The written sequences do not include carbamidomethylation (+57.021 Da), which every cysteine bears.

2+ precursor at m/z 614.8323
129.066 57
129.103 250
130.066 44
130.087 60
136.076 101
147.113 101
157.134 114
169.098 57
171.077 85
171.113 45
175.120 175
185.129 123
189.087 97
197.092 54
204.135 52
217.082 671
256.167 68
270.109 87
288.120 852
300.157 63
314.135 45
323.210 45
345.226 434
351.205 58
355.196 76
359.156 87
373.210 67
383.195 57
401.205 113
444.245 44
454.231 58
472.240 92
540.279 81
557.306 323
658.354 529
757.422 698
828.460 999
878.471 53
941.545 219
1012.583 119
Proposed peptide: TDALAVTPDGLR
P(correct): 99%
Competing matches: none in contention
PTMs: none
Molecular formula: C52H89N15O19
Error: +3.4 ppm
Explained intensity: 84%
From protein: ATP-dependent RNA helicase (A0A8R2QYR7)
Location: 95-106
Order not fixed by the main ion series: T1-D2, P8-D9, G10-L11
Ions assigned:
m/z 828.460: y_8
m/z 288.120: b_3
m/z 757.422: y_7
m/z 217.082: b_2
m/z 658.354: y_6
m/z 345.226: y_3
m/z 557.306: y_5
m/z 941.545: y_9
m/z 175.120: y_1
m/z 185.129: int. AL
m/z 1012.583: y_10
m/z 157.134: int. AL-CO
m/z 401.205: b_4
m/z 189.087: a_2
m/z 472.240: b_5
m/z 270.109: b_3-H2O
m/z 540.279: y_5-NH3
m/z 256.167: int. ALA
m/z 373.210: a_4
m/z 300.157: int. DAL
m/z 454.231: b_5-H2O
m/z 383.195: b_4-H2O
m/z 314.135: int. TPD
m/z 171.113: int. AV
m/z 444.245: a_5

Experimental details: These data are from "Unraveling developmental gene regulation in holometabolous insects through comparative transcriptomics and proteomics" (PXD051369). The specimen is from Bombyx mori. Sample conditions: material: whole animal; time: pupa, day 3 post-pupation; stage: pupa. enzyme=trypsin. Instrument and fragmentation method: Orbitrap Exploris 480, HCD.